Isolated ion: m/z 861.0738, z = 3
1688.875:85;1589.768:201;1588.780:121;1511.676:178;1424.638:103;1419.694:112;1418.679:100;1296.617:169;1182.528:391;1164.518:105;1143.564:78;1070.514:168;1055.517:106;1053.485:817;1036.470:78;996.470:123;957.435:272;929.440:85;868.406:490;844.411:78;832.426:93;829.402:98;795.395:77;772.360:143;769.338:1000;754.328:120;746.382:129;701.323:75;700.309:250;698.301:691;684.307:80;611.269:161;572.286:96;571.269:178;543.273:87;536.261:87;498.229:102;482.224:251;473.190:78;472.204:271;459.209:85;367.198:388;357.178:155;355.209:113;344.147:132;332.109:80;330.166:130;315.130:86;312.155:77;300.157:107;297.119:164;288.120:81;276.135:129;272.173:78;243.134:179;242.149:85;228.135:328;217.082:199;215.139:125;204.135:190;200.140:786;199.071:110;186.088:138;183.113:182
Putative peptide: NIEDVEAWLSELEGQVASEDYGK, probability 0.99
PTMs: none; Molecular formula: C112H169N27O43; Monoisotopic mass: 2580.1868 Da; Mass error: +5.0 ppm; Share of listed intensity explained: 78%; Bonds covered: 17 of 22; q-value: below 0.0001; Observed mass: 2580.200 Da; Order not fixed by the main ion series: N1-I2, A7-W8, S10-L12, G22-K23
Matched peaks:
| m/z | ion |
|---|---|
| 769.34 | y7 |
| 1053.49 | y10 |
| 200.14 | a2 |
| 698.30 | y6 |
| 868.41 | y8 |
| 1182.53 | y11 |
| 367.20 | y3 |
| 228.14 | b2 |
| 957.44 | b8 |
| 472.20 | b4 |
| 482.22 | y4 |
| 700.31 | b6 |
| 217.08 | SE internal |
| 204.14 | y2 |
| 243.13 | IE internal |
| 571.27 | b5 |
| 1511.68 | y14 |
| 1070.51 | b9 |
| 297.12 | EGQ-18 internal |
| 611.27 | y5 |
| 357.18 | b3 |
| 186.09 | GQ internal |
| 344.15 | EDV internal |
| 330.17 | LSE internal |
| 215.14 | IE-28 internal |
| 996.47 | y9 |
| 754.33 | b7-17 |
| 199.07 | SE-18 internal |
| 300.16 | VEA internal |
| 1055.52 | y19^2+ |
| 1164.52 | y11-18 |
| 315.13 | EGQ internal |
| 459.21 | SELE internal |
| 929.44 | a8 |
| 288.12 | ASE internal |
| 332.11 | SED internal |
| 1036.47 | y10-17 |
| 473.19 | EDVE internal |
| 312.16 | LSE-18 internal |
Probably co-isolated: FQSAAIGALQEASEAYLVGLFEDTNLC(cam)AIHAK (4+), giving b2 276.14, y3 355.21, b8 746.38, y12 1418.68, y14 1588.78

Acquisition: Proteolytic enzyme: trypsin. Fragment ions were generated by HCD.